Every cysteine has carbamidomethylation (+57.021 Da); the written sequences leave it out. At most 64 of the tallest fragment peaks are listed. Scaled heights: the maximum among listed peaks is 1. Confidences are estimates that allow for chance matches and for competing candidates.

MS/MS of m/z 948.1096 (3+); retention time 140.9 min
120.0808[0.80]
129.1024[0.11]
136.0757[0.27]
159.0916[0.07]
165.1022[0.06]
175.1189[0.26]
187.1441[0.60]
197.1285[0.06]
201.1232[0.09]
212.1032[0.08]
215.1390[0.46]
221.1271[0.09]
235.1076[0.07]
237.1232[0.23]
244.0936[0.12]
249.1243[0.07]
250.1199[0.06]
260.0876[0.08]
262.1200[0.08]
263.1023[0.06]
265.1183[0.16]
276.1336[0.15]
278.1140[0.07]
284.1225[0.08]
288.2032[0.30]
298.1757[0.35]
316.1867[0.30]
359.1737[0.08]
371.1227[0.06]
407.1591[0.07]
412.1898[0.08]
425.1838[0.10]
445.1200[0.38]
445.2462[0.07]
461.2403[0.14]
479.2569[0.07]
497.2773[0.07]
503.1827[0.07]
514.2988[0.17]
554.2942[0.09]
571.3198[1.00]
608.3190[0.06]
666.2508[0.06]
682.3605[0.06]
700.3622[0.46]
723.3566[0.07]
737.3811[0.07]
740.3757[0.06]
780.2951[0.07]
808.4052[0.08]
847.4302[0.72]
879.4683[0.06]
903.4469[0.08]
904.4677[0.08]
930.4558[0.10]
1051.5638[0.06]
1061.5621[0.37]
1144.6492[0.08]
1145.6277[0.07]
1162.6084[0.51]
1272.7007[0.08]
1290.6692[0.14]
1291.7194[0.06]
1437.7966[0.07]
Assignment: none found
Neutral mass: 2841.307 Da

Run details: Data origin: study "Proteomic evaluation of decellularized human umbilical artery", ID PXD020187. Biological source: Homo sapiens. Proteomic characterisation of human umbilical arteries before and after a detergent-based decellularization protocol, to judge preservation of extracellular matrix and cytoskeletal proteins for small diameter vascular grafts. Native (n=5) and decellularized (n=5) arteries were compared by label-free LC-MS/MS. Conditions of this sample: material: umbilical artery; treatment: decellularized (CHAPS then SDS detergent). Digest: trypsin. Fragmentation: HCD; instrument: LTQ.